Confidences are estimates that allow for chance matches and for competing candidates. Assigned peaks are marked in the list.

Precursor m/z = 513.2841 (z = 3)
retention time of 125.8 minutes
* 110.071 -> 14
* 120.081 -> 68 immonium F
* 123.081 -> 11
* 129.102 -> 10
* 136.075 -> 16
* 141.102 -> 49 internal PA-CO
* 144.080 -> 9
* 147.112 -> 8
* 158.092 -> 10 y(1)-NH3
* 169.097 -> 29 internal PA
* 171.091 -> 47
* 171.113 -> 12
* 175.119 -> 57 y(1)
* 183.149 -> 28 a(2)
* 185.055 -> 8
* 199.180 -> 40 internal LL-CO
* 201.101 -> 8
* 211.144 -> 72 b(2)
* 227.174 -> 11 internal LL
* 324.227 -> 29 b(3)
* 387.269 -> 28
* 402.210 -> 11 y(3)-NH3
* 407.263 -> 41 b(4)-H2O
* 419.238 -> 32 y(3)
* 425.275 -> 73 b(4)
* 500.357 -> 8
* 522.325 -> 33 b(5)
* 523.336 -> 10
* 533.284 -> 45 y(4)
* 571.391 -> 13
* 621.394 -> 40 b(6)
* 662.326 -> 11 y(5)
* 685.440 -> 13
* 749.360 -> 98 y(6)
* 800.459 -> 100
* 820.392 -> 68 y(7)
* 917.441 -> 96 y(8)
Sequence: PLLTPVPASENPFR
Match confidence: very high
Formula: C71H112N18O20
Precursor error: +0.3 ppm
Intensity explained: 75%
Species: Mus musculus
Observed mass: 1536.830 Da
Specificity: one end was not made by the enzyme
Order taken from the database: P1-L2, P12-F13

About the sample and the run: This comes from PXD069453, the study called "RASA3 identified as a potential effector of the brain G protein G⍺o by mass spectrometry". The specimen is from Mus musculus. Conditions of this sample: material: whole brain lysate immunoprecipitate; treatment: anti-Gαo IP, GDP; dose: 100 µM nucleotide; extract: gel plug in-gel tryptic digest. The enzyme used for digestion was trypsin. The data come from Q Exactive Plus.